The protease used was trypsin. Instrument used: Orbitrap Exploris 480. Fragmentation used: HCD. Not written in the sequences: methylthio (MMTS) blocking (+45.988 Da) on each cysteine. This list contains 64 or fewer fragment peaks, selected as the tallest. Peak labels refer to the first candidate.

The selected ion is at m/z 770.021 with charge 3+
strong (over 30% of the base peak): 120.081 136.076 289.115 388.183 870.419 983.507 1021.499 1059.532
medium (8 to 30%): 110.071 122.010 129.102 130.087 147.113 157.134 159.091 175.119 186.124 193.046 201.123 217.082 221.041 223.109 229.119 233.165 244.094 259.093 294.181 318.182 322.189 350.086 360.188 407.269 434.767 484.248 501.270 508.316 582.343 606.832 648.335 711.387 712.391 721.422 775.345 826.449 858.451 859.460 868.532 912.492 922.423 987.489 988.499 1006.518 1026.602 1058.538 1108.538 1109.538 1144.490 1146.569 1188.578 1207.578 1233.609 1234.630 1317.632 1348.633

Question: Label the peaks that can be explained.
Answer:
mz,ion
147.113,y1
294.181,y2
407.269,y3
508.316,y4
721.422,y6
870.419,y7
983.507,y8
1146.569,y9
1233.609,y10
1348.633,y11
289.115,b3
388.183,b4
501.270,b5
129.102,y1-H2O
130.087,y1-NH3
484.248,b5-NH3
1144.490,b11-H2O
360.188,a4
201.123,internal-LS
217.082,internal-SE
244.094,internal-DQ
120.081,imm F
136.076,imm Y

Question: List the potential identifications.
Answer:
* SSNVLSEDQDSYLCNVTLFK (high)
Likely co-fragmented peptide: ACEEAEFELFFR [z=2] - y1 175.119, b2 221.041, y2 322.189, b3 350.086, y4 582.343, y5 711.387, y6 858.451, y7 987.489, y8 1058.538